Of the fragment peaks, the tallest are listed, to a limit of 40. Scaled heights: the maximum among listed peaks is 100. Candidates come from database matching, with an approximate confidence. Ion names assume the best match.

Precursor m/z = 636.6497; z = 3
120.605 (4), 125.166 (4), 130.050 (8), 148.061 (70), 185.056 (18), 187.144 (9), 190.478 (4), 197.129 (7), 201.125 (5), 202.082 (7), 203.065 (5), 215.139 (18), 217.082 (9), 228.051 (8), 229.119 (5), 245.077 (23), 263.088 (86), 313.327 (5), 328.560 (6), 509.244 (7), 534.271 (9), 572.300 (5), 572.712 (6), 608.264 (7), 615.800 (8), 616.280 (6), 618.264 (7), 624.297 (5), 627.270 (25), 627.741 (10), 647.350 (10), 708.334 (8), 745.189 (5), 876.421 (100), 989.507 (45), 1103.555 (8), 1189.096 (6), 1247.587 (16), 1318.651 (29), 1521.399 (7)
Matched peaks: y1 = 148.061, y2 = 263.088, b5 = 534.271, b6 = 647.350, b8 = 876.421, b9 = 989.507, b10 = 1103.555, b12 = 1247.587, b12++ = 624.297, b13 = 1318.651, y1-H2O = 130.050, y2-H2O = 245.077, y5-H2O = 572.300, b12-NH3++ = 615.800, int(LT-CO) = 187.144, int(LT-H2O) = 197.129, int(DL-CO) = 201.125, int(NS) = 202.082, int(LT) = 215.139, int(DL) = 229.119
Matches:
#1 APHDLINDINSGALTIDE, 99%
Precursor mass error: +0.0 ppm | Matched intensity: 75% | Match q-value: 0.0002 | Protein's organism: Trichoplusia ni | Measured neutral mass: 1906.927 Da | Residues whose order the peaks leave open: A1-L5, N7-D8, S11-G12, L14-I16

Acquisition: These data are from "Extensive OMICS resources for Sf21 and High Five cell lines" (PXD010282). Species in the dataset: Spodoptera frugiperda and Trichoplusia ni. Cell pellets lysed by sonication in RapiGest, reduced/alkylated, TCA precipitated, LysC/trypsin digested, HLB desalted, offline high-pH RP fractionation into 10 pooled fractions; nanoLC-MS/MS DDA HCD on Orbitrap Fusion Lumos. Sample conditions: strain: High Five; material: cells; extract: tryptic peptides, high pH reversed-phase prefractionated; method: MaxQuant Andromeda peak list, HCD FTMS. The sample was digested using trypsin. The software merged each recognised isotope cluster into one peak at charge 1.